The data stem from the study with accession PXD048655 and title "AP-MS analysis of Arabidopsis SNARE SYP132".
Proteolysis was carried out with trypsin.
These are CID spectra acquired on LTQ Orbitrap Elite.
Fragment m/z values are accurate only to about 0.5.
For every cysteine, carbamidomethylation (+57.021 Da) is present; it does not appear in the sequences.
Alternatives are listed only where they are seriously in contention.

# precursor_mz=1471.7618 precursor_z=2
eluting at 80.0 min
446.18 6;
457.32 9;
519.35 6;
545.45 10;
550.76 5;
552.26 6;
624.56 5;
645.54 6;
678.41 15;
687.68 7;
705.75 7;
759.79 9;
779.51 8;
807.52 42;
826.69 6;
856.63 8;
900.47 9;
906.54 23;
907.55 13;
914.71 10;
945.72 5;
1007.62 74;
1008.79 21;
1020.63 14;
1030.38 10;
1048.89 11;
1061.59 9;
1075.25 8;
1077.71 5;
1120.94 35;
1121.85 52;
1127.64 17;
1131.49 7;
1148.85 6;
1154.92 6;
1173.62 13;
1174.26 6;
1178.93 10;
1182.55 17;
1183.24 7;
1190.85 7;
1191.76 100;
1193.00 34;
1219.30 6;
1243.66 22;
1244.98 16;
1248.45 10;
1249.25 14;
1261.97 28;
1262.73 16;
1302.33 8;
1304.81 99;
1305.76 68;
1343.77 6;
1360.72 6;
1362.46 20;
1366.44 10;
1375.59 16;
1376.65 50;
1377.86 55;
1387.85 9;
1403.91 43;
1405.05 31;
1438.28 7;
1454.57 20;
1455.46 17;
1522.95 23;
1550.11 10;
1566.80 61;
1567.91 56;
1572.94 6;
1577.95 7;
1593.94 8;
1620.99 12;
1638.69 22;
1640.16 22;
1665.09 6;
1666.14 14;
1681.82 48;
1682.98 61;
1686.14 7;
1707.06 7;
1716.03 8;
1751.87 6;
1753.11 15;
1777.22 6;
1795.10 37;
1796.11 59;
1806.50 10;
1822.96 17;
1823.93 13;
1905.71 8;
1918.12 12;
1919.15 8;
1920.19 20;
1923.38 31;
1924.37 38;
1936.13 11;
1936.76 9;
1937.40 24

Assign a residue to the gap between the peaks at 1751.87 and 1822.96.
The gap is 71.09, which matches alanine (A), residue mass 71.04.

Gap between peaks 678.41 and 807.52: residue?
Subtraction gives 129.11, which matches the residue mass of glutamate (E) (129.04).

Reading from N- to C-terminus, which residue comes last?
Arginine, written R.

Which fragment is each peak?
678.41: y5+ | 807.52: y6+ | 906.54: b8+ or y7+ | 1007.62: y8+ | 1008.79: y8+ 13C | 1020.63: b9+ | 1131.49: b10-NH3+ | 1148.85: b10+ | 1191.76: y10+ | 1243.66: b11-H2O+ | 1304.81: y11+ | 1305.76: y11+ 13C | 1376.65: b12+ | 1403.91: y12+ | 1405.05: y12+ 13C | 1566.80: y13+ | 1567.91: y13+ 13C | 1620.99: b14-H2O+ | 1665.09: y14-NH3+ | 1681.82: y14+ | 1682.98: y14+ 13C | 1751.87: b15+ | 1795.10: y15+ | 1822.96: b16+ | 1823.93: b16+ 13C | 1918.12: b17-H2O+ | 1936.13: b17+

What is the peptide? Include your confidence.
1) YGLLDESQNKLDYVLALTVENFLER 0.99

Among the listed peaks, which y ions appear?
y5, y6, y8, y10, y11, y12, y13, y14 and y15.